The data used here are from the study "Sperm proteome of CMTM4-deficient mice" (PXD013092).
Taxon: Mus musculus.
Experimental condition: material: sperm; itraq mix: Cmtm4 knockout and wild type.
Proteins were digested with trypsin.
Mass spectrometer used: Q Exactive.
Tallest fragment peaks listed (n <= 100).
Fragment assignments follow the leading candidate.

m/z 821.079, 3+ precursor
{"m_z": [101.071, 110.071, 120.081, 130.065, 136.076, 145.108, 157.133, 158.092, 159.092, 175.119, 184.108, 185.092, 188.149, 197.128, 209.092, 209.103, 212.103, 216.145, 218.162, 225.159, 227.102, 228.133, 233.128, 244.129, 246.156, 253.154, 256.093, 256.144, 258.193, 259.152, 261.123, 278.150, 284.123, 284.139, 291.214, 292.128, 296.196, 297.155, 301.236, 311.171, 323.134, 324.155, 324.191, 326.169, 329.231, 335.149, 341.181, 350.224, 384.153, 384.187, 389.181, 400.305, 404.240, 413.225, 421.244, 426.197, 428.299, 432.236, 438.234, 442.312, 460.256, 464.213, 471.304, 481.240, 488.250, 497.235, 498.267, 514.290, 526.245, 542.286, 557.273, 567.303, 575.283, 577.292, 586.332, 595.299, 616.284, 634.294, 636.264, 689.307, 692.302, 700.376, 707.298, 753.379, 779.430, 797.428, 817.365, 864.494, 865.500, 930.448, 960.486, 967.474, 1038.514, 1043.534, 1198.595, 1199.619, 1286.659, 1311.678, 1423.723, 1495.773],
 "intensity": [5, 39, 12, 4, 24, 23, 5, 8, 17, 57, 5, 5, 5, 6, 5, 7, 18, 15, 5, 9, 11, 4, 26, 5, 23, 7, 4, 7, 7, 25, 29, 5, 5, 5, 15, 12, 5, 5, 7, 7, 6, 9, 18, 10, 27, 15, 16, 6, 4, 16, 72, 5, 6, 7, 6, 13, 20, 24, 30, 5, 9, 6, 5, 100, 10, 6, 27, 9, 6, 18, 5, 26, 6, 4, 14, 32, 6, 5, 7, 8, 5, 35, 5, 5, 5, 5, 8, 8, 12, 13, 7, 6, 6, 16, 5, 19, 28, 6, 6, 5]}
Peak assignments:
mz,ion
101.07,Imm-Q
110.07,Imm-H
136.08,Imm-Y
145.11,whole tag
158.09,y1-NH3
159.09,Imm-W
175.12,y1
244.13,int SGV
259.15,b1
311.17,int PNV
384.15,int YYG
426.20,int PNVD
497.24,int PNVDA
514.29,a3
526.25,y4
542.29,b3
634.29,int PNVDAH
689.31,y5
753.38,b5
817.37,y6
930.45,y7
960.49,y17^2+
967.47,b7
1038.51,b8
1043.53,y8
1199.62,y10
1286.66,y11
1423.72,y12
Peptide call: [iTRAQ4plex]-NPWPNVDAHSGVLLQYYGMR
Conf.: high, 99%
Modifications: an iTRAQ 4-plex tag on the N-terminus; Share of listed intensity explained: 30%; Cleavages seen: 13 of 19; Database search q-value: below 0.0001; Protein's organism: Mus musculus; Observed mass: 2460.215 Da